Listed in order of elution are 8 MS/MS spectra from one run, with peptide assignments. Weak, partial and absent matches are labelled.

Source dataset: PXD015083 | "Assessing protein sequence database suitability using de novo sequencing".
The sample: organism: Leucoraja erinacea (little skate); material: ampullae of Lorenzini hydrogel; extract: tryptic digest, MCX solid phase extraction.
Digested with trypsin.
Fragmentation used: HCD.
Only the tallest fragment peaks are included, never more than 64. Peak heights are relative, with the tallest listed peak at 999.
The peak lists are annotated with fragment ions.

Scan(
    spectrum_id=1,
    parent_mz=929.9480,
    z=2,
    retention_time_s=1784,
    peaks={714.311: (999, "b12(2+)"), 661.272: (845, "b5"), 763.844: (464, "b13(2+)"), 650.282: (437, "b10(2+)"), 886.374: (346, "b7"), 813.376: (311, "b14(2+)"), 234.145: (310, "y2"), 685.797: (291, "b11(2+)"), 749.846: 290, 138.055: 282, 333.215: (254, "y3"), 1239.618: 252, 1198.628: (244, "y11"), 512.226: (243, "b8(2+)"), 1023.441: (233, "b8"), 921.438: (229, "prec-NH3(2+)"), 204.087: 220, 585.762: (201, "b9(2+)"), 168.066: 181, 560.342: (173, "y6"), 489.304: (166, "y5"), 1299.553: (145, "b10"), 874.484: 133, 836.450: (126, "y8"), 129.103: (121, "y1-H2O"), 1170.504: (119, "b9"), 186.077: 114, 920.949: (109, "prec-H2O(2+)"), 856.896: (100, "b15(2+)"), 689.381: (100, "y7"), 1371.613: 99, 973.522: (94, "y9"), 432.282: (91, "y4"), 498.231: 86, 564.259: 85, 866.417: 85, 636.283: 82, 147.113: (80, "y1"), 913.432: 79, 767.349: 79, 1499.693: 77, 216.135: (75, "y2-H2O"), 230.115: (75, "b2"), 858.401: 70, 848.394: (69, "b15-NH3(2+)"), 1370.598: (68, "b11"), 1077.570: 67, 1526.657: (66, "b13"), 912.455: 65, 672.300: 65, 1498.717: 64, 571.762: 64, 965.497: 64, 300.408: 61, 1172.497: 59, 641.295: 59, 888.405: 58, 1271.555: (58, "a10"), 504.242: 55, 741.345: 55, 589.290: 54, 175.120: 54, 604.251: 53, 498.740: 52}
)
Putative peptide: (cam)-ATC(cam)RDPQHFEAGVVSK
Confidence: 60%

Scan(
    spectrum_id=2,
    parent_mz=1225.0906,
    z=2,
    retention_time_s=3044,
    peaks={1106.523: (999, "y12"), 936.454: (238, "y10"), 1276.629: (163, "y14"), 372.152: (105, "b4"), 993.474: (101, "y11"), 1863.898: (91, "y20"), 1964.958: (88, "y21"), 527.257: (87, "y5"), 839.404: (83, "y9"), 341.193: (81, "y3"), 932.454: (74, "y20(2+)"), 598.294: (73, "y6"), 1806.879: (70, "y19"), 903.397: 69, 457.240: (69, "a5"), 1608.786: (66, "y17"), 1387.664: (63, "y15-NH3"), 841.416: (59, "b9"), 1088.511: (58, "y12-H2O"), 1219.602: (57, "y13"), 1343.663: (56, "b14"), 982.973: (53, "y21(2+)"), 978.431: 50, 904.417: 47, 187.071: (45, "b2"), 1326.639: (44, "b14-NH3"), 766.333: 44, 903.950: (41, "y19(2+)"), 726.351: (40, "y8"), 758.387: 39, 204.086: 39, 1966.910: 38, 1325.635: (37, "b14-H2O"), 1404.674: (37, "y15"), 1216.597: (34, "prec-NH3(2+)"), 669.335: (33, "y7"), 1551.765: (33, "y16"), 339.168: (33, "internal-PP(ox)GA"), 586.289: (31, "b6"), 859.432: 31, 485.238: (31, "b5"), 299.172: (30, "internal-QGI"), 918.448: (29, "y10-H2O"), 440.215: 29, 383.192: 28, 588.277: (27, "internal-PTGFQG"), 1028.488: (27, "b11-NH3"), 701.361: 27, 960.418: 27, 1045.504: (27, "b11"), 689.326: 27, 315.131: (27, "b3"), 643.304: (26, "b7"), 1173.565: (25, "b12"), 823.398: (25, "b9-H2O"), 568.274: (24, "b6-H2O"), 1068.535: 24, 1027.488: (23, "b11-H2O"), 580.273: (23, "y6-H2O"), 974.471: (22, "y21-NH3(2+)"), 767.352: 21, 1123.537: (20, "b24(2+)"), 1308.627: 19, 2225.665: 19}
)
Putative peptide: GEQGITGPTGFQGLP(ox)GPP(ox)GAAGEHGK
Confidence: 75%

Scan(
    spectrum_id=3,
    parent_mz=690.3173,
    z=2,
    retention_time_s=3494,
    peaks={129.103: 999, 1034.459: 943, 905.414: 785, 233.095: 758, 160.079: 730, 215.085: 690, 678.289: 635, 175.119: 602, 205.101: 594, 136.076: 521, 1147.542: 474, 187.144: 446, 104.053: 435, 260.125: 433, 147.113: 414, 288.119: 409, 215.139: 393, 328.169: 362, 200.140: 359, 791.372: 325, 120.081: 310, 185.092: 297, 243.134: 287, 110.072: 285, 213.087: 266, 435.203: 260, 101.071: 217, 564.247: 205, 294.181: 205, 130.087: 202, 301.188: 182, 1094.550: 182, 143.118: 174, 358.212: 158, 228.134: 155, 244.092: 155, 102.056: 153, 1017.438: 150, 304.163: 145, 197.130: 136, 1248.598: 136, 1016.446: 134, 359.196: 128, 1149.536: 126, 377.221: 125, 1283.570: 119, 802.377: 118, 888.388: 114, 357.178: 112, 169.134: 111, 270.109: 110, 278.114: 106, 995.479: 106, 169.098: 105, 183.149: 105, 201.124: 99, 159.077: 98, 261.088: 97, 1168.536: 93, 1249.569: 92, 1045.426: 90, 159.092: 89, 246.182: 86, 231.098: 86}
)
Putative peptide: unidentified

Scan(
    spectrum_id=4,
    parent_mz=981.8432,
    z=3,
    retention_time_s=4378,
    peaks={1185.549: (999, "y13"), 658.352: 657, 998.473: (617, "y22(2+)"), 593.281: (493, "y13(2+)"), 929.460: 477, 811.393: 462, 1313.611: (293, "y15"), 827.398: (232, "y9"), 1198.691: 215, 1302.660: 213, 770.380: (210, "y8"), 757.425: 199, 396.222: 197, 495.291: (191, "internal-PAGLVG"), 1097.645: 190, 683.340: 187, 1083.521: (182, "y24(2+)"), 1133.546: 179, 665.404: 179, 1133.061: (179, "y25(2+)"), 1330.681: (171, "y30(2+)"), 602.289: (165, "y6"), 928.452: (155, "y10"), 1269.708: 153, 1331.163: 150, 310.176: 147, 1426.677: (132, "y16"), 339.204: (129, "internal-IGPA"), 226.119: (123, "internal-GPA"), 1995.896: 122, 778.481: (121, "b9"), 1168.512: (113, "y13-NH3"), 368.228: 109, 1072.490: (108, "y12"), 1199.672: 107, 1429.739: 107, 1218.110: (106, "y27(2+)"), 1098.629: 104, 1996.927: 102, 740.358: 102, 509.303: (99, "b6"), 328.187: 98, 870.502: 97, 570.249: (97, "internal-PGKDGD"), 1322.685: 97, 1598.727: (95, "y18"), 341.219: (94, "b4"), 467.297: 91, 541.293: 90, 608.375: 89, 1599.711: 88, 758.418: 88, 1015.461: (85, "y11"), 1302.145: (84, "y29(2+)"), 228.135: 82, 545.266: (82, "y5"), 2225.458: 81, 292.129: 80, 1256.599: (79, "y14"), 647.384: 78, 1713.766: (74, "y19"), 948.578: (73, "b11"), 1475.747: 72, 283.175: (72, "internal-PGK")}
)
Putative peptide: GIIGPAGLVGLPGKDGDIGAP(ox)GSTGPAGPSGER
Confidence: 90%
Mass error: -0.7 ppm
Matched intensity: 51%
From protein: Col1a1 (Col1a1, D0PQG1)

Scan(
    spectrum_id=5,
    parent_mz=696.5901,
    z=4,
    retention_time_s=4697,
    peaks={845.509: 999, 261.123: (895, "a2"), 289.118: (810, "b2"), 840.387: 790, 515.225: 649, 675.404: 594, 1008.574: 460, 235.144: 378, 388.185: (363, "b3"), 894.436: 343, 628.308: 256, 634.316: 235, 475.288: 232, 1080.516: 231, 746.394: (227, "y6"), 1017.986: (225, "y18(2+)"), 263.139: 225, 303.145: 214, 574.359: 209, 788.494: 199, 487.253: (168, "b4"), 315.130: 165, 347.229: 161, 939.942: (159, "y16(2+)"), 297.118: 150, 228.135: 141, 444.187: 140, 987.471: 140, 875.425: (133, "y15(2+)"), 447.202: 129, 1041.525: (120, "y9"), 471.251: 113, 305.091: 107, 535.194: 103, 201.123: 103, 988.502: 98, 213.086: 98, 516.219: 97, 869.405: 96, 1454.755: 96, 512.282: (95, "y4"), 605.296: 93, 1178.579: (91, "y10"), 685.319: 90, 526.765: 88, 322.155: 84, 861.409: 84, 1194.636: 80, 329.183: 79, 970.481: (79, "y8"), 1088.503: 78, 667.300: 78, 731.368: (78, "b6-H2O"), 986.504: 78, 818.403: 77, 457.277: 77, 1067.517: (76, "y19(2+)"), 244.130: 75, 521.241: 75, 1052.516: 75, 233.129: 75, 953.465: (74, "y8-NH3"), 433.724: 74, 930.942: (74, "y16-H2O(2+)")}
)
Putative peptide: (+26)-DFVVYVGVEDLDDLHASHPHHVEK
Confidence: 65%

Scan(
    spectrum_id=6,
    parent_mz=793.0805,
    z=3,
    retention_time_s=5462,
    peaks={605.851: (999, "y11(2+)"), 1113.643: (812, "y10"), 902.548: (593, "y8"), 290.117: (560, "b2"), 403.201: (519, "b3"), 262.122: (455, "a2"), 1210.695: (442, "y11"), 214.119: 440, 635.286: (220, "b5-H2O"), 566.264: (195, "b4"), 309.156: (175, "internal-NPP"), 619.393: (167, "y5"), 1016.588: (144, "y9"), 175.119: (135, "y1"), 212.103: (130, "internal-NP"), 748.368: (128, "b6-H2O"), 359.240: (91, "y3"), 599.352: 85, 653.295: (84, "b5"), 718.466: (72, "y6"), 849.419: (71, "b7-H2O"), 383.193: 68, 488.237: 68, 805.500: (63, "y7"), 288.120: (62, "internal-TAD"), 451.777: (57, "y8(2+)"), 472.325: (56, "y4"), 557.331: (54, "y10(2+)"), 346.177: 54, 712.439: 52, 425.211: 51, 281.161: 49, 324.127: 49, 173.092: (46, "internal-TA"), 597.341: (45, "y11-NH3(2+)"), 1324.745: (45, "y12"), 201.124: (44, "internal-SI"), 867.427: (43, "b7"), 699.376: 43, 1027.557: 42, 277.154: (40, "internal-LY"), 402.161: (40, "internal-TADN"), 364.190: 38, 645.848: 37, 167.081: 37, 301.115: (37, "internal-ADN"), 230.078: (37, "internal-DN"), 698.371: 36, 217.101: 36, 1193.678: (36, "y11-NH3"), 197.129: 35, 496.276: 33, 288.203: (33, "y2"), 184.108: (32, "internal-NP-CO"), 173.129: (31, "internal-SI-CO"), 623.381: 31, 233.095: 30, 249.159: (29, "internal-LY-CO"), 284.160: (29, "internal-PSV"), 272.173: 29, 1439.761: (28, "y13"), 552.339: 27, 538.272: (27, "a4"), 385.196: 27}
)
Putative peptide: (cam)-TMLYSITADNPPNPSVFIALR
Confidence: 70%

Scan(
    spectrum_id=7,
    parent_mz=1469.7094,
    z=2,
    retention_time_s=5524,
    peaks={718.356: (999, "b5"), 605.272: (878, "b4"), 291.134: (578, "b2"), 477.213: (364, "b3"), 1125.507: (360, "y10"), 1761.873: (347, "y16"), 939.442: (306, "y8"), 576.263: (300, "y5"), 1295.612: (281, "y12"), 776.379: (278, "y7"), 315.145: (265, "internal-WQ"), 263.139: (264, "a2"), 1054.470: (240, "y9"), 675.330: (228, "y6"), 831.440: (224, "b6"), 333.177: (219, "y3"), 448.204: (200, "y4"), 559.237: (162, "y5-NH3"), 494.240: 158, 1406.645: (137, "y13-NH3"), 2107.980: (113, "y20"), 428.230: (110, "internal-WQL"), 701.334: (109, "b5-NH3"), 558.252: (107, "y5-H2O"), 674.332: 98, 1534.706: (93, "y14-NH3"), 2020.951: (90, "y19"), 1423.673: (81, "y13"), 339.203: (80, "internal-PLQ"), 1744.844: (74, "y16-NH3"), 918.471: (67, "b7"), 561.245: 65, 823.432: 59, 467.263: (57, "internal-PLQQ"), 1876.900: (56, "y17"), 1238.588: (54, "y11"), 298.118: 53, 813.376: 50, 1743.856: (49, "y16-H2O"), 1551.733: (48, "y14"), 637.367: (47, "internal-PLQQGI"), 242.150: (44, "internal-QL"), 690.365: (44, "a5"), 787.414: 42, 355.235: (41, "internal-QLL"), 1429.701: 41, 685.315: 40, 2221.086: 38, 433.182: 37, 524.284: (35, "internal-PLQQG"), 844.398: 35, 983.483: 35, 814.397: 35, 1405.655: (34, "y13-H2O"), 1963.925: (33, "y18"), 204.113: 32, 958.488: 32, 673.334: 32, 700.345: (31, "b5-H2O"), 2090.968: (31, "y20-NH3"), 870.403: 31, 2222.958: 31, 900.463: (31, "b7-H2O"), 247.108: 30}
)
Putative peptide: (+26)-TYWQLLSGSDPLQQGIADYTVQDGEK
Confidence: 90%
Mass error: +0.3 ppm
Matched intensity: 89%
From protein: Transcobalamin 1 (TCN1, A0A0B4UD87)

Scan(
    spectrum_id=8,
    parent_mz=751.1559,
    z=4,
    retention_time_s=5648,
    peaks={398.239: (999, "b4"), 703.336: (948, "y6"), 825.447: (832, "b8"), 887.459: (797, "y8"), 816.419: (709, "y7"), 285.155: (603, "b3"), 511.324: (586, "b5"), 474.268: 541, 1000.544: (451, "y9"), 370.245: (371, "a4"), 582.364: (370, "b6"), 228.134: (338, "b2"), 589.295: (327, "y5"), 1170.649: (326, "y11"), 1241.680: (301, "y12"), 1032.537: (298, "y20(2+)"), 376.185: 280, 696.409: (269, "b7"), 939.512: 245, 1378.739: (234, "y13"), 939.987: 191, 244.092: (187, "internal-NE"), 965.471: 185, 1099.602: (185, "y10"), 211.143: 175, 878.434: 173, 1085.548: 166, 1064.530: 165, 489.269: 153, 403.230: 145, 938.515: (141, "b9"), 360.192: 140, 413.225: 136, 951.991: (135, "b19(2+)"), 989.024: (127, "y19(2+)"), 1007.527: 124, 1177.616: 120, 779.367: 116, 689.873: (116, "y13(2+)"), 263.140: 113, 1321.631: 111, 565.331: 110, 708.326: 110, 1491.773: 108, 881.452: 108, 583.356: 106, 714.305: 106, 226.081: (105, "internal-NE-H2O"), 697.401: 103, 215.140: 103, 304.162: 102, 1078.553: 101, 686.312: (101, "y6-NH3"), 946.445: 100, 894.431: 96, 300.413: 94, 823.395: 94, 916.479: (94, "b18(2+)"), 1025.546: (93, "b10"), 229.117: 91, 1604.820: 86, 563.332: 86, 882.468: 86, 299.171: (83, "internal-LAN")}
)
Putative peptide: (cam)-IGGILANELSVDEAALHAAVIAINEAVDR
Confidence: 75%